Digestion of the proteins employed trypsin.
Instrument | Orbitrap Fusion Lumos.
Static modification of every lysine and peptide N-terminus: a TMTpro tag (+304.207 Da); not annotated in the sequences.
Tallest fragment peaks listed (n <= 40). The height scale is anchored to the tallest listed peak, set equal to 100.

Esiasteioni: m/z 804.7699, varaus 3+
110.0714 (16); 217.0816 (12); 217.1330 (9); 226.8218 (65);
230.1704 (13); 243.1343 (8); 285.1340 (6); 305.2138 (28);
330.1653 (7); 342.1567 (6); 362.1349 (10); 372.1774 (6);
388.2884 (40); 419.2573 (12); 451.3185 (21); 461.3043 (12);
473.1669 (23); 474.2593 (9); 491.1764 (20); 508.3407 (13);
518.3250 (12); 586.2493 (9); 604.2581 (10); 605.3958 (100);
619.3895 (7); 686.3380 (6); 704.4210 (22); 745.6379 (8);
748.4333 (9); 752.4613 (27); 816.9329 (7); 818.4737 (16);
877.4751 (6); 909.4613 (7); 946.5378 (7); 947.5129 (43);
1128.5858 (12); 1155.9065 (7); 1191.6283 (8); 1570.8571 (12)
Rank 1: NVSVNEPFFQGHFPGK
Est. probability: 0.99
Mods: only the fixed ones
Elemental formula: C100[13C]14H168N24[15N]4O29
Calculated monoisotopic mass: 2411.2883 Da
Precursor mass error: -0.2 ppm
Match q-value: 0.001
Precursor neutral mass: 2411.288 Da
Residues whose order the peaks leave open: S3-V4, P7-F8, F9-Q10, G11-H12
Identified fragments:
110.0714 (16) "imm. H"; 217.0816 (12) "n/a"; 217.1330 (9) "n/a"; 226.8218 (65) "n/a";
230.1704 (13) "n/a"; 243.1343 (8) "n/a"; 285.1340 (6) "int(HF)"; 305.2138 (28) "tag ion";
330.1653 (7) "n/a"; 342.1567 (6) "int(GHF)"; 362.1349 (10) "n/a"; 372.1774 (6) "n/a";
388.2884 (40) "n/a"; 419.2573 (12) "b1"; 451.3185 (21) "y1"; 461.3043 (12) "n/a";
473.1669 (23) "n/a"; 474.2593 (9) "n/a"; 491.1764 (20) "n/a"; 508.3407 (13) "y2";
518.3250 (12) "b2"; 586.2493 (9) "n/a"; 604.2581 (10) "n/a"; 605.3958 (100) "y3";
619.3895 (7) "n/a"; 686.3380 (6) "n/a"; 704.4210 (22) "b4"; 745.6379 (8) "n/a";
748.4333 (9) "n/a"; 752.4613 (27) "y4"; 816.9329 (7) "n/a"; 818.4737 (16) "b5";
877.4751 (6) "n/a"; 909.4613 (7) "n/a"; 946.5378 (7) "y6"; 947.5129 (43) "b6";
1128.5858 (12) "n/a"; 1155.9065 (7) "n/a"; 1191.6283 (8) "b8"; 1570.8571 (12) "n/a"